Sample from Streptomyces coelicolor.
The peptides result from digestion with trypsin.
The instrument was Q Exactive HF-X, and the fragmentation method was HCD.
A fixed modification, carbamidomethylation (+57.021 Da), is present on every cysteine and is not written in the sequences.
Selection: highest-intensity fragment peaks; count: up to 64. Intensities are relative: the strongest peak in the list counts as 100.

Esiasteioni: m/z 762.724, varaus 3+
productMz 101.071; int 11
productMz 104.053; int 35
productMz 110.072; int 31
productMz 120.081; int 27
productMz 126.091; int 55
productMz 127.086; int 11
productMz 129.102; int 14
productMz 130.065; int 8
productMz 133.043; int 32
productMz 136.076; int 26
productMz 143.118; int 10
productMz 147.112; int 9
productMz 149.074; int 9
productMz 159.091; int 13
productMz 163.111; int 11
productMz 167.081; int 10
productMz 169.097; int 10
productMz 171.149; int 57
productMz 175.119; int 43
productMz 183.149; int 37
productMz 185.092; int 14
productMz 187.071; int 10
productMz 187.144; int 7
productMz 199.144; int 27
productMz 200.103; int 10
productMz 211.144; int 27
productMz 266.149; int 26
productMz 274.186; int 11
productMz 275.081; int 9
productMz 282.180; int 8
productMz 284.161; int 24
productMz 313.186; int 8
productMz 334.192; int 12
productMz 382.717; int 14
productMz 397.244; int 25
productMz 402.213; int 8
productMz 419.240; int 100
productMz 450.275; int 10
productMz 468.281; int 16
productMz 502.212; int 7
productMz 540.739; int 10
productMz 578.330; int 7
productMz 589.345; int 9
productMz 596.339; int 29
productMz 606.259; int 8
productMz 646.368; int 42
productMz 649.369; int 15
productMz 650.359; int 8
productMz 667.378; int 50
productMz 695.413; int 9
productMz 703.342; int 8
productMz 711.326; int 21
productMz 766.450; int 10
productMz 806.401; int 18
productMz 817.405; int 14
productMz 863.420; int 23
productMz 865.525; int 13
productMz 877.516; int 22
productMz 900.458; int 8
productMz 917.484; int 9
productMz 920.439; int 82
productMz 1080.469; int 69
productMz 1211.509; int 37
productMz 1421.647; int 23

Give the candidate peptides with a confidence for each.
VVPSVLAQAPIMCGGCGK(+42.01)PFR (prob. 0.99)

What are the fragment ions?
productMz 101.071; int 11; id imm. Q
productMz 104.053; int 35; id imm. M
productMz 110.072; int 31; id ?
productMz 120.081; int 27; id imm. F
productMz 126.091; int 55; id imm. K(ac)-NH3
productMz 127.086; int 11; id ?
productMz 129.102; int 14; id ?
productMz 130.065; int 8; id ?
productMz 133.043; int 32; id imm. C(cam)
productMz 136.076; int 26; id ?
productMz 143.118; int 10; id imm. K(ac)
productMz 147.112; int 9; id ?
productMz 149.074; int 9; id ?
productMz 159.091; int 13; id ?
productMz 163.111; int 11; id ?
productMz 167.081; int 10; id internal PS-H2O
productMz 169.097; int 10; id internal AP
productMz 171.149; int 57; id a2
productMz 175.119; int 43; id y1
productMz 183.149; int 37; id internal PI-CO
productMz 185.092; int 14; id internal PS
productMz 187.071; int 10; id ?
productMz 187.144; int 7; id ?
productMz 199.144; int 27; id b2
productMz 200.103; int 10; id internal AQ
productMz 211.144; int 27; id internal PI
productMz 266.149; int 26; id internal VPS-H2O
productMz 274.186; int 11; id ?
productMz 275.081; int 9; id internal CGG
productMz 282.180; int 8; id internal API
productMz 284.161; int 24; id internal VPS
productMz 313.186; int 8; id internal LAQ
productMz 334.192; int 12; id ?
productMz 382.717; int 14; id ?
productMz 397.244; int 25; id internal PSVL
productMz 402.213; int 8; id y3-NH3
productMz 419.240; int 100; id y3
productMz 450.275; int 10; id ?
productMz 468.281; int 16; id internal PSVLA
productMz 502.212; int 7; id internal PIMC
productMz 540.739; int 10; id y9 2+
productMz 578.330; int 7; id ?
productMz 589.345; int 9; id y4
productMz 596.339; int 29; id internal PSVLAQ
productMz 606.259; int 8; id y10 2+
productMz 646.368; int 42; id y5
productMz 649.369; int 15; id ?
productMz 650.359; int 8; id ?
productMz 667.378; int 50; id ?
productMz 695.413; int 9; id ?
productMz 703.342; int 8; id ?
productMz 711.326; int 21; id y12 2+
productMz 766.450; int 10; id ?
productMz 806.401; int 18; id y6
productMz 817.405; int 14; id ?
productMz 863.420; int 23; id y7
productMz 865.525; int 13; id ?
productMz 877.516; int 22; id ?
productMz 900.458; int 8; id ?
productMz 917.484; int 9; id ?
productMz 920.439; int 82; id y8
productMz 1080.469; int 69; id y9
productMz 1211.509; int 37; id y10
productMz 1421.647; int 23; id y12

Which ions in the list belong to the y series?
y1, y3, y4, y5, y6, y7, y8, y9, y10 and y12.